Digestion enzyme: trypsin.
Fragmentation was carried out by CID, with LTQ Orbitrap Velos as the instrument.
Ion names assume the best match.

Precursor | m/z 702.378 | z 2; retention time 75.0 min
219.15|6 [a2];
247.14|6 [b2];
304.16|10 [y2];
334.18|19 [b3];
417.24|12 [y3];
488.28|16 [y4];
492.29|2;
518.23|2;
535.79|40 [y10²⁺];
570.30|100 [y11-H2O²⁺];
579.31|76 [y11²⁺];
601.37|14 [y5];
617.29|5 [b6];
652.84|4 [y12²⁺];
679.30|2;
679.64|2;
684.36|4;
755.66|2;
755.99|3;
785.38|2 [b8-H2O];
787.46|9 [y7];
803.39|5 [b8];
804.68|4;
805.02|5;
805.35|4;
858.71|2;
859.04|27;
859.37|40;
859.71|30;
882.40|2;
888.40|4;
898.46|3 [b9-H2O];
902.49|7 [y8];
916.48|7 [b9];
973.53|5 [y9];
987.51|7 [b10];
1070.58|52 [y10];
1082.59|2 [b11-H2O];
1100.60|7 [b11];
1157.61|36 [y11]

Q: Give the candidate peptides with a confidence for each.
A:
#1 VFSPADSVLAIER (99%)

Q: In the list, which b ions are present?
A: b2, b3, b6, b8, b9, b10 and b11.

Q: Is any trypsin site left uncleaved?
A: No missed sites.